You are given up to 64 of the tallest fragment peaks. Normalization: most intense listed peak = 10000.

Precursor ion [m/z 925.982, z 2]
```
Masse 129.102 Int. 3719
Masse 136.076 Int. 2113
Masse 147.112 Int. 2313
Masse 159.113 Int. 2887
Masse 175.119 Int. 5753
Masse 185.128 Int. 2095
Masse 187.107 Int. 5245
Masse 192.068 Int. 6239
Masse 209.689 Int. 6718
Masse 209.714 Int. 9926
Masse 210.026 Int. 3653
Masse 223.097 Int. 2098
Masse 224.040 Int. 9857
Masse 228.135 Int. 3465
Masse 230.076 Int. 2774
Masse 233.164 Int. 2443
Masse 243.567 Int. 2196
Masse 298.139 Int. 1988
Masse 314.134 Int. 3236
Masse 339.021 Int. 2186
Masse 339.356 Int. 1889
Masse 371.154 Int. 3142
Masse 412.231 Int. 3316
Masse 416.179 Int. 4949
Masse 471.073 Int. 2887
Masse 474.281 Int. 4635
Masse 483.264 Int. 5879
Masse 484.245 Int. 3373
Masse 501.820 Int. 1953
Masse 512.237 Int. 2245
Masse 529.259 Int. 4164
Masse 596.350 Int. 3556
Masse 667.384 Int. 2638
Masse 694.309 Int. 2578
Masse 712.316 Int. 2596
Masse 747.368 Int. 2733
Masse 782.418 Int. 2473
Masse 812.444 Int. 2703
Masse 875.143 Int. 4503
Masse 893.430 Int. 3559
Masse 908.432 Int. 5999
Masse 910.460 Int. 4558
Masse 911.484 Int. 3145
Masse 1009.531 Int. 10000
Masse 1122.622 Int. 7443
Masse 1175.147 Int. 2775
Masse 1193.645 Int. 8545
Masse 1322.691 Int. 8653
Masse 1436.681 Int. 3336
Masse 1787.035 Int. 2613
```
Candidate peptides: {"SVDNIEALVQDAIAHGAK": "almost certain"}
Modifications: none
Formula: C79H131N23O28
Theoretical neutral mass: 1849.9534 Da
Backbone bonds with an ion: 13 of 17
Order taken from the database: S1-V2, D3-N4, H15-A17
What each peak is: 129.10: y(1)-H2O, 147.11: y(1), 159.11: a(2), 185.13: internal AL, 187.11: b(2), 228.14: internal NI, 230.08: internal DN, 412.23: y(4), 416.18: b(4), 483.26: y(5), 512.24: b(5)-NH3, 529.26: b(5), 596.35: y(6), 667.38: y(7), 712.32: b(7)-NH3, 782.42: y(8), 893.43: y(9)-NH3, 910.46: y(9), 1009.53: y(10), 1122.62: y(11), 1193.65: y(12), 1322.69: y(13)

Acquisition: enzyme=trypsin. Data acquired on Q Exactive HF.